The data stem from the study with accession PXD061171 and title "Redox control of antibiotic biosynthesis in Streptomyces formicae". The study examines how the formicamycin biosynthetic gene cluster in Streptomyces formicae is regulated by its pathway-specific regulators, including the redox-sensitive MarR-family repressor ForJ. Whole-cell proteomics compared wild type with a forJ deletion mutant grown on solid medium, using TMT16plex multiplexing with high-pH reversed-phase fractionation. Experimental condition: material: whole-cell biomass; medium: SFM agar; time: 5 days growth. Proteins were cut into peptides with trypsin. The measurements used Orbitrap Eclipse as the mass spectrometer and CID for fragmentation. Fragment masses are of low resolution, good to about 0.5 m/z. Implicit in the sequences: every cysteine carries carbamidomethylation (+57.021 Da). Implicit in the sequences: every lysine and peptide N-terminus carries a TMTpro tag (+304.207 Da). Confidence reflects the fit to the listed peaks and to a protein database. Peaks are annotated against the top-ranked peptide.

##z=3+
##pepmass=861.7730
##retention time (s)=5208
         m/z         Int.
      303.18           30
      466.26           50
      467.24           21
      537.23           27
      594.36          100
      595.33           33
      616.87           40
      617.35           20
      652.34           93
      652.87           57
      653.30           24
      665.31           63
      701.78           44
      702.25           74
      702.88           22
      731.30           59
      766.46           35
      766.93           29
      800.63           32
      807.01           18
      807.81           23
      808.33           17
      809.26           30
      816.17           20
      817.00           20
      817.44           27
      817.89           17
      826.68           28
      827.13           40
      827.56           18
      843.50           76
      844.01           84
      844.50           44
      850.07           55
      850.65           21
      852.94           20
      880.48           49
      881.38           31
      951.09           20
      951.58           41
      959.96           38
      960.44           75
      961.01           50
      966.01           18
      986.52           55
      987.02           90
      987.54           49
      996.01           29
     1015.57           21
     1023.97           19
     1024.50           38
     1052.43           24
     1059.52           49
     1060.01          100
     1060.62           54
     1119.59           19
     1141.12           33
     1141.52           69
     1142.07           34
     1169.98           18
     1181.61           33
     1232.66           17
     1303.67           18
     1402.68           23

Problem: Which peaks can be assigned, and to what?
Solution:
  303.18 y3 +GAR
  466.26 y4 +Y
  537.23 y5 +A
  594.36 y6 +G
  766.46 y8 +TA
  880.48 y9 +N
  951.58 y10 +A
  1052.43 y11 +T
  1181.61 y12 +E
  1119.59 b7
  1232.66 b8 +L
  1303.67 b9 +A
  1402.68 b10 +V
  852.94 b13^2 +ETA
  1024.50 b17^2
  1060.01 b18^2 +A
  1141.52 b19^2 +Y
  1169.98 b20^2 +G
  843.50 b13-H2O^2
  665.31 y7 or b3
  951.09 b15-H2O^2 or y19-H2O^2
  959.96 y19^2 or b15^2
  986.52 b6-H2O or b16-H2O^2
  467.24 y4 13C
  595.33 y6 13C
  881.38 y9 13C

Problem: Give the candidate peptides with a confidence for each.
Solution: ISCPELDLAVETANTAGAYGAR
Reliability: secure, 99%